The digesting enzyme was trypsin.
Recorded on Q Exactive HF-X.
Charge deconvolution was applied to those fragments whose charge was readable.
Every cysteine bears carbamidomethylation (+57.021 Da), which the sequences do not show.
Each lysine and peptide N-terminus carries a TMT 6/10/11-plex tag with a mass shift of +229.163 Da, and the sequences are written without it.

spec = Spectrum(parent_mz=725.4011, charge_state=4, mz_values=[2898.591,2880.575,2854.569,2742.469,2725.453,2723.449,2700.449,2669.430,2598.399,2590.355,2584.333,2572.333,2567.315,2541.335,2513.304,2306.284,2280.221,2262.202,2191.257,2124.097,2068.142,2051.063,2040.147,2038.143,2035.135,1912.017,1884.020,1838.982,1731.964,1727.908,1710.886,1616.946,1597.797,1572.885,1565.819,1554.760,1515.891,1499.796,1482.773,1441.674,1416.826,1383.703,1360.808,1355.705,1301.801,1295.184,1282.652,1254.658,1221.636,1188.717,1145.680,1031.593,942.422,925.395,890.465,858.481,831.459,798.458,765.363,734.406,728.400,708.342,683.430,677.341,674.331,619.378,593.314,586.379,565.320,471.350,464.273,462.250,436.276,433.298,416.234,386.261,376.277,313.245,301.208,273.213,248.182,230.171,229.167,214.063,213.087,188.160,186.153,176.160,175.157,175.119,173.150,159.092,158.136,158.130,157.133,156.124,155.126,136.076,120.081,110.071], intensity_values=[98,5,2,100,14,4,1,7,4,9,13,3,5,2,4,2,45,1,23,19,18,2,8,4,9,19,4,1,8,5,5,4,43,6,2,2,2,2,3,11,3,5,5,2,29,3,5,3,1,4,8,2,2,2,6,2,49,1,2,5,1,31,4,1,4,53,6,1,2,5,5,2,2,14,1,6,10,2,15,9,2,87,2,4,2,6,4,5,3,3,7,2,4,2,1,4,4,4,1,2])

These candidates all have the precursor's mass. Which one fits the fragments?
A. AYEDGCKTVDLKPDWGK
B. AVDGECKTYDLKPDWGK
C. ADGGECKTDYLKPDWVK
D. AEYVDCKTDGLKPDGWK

The answer is A, AYEDGCKTVDLKPDWGK.

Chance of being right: 99%
Annotation:
Imm-Y 136.08
Imm-W 159.09
PD internal 213.09
whole tag 230.17
a1 273.21
b1 301.21
y1 376.28
y5^2 416.23
y2 433.30
a2 436.28
b2 464.27
LK internal 471.35
a3 565.32
DLK internal 586.38
b3 593.31
y3 619.38
DLKP internal 683.43
b4 708.34
y4 734.41
b5 765.36
y5 831.46
b6 925.40
y6 1188.72
a7 1254.66
b7 1282.65
y7 1301.80
a8 1355.71
b8 1383.70
y8 1416.83
b9 1482.77
y9 1515.89
b10 1597.80
y10 1616.95
b11 1710.89
a12 2040.15
b12 2068.14
y13 2191.26
b14-H2O 2262.20
b14 2280.22
y14 2306.28
y16 2598.40
precursor 2898.59